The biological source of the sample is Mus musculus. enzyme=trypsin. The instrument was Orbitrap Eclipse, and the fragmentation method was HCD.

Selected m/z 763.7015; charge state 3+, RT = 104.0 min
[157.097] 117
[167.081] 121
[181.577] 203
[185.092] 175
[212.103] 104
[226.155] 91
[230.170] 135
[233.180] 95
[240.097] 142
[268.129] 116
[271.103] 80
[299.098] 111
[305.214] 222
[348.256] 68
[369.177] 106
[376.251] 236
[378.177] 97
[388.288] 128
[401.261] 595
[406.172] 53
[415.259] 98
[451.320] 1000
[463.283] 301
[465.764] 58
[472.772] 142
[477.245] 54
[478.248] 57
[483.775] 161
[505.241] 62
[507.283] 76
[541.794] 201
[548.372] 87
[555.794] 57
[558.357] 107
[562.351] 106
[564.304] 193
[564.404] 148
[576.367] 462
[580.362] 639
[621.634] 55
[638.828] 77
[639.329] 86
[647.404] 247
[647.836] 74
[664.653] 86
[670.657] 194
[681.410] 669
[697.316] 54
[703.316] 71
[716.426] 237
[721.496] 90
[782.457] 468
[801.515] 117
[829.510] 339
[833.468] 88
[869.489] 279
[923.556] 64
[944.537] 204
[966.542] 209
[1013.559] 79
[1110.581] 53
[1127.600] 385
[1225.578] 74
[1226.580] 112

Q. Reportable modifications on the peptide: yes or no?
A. Yes. The peptide carries the following: a TMTpro tag on the N-terminus, phosphorylation on S5, phosphorylation on S8 and a TMTpro tag on K15.

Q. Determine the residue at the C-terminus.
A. K (lysine).

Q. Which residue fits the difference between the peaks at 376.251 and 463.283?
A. Gap 87.032: serine (S), residue mass 87.032.

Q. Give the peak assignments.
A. int. PS-CO 157.097 | int. PS-H2O 167.081 | int. PS 185.092 | int. NP 212.103 | cleaved tag 305.214 | a1 348.256 | b1 376.251 | y1 451.320 | b2 463.283 | y6++ 483.775 | a3 548.372 | b3-H2O 558.357 | y2-H2O 562.351 | b3 576.367 | y2 580.362 | b4 647.404 | y3 681.410 | b5-H3PO4 716.426 | y4 782.457 | b6-H3PO4 829.510 | y5 869.489 | b7-H3PO4 944.537 | y6 966.542 | b9-H3PO4 1225.578

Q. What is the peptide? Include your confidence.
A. (tmtpro)-ASLAS(ph)LDS(ph)NPSTTEK(tmtpro)
ID confidence: 99%

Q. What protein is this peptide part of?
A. Dedicator of cytokinesis protein 10 (Dock10, Q8BZN6), residues 1288 to 1302.

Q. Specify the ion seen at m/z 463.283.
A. Peak m/z 463.283 -> b2: the first 2 residues (AS), charge 1+.

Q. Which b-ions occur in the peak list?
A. b1, b2, b3 and b4.

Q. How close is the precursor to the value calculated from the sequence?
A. The theoretical m/z is 763.7018, which gives an error of -0.4 ppm.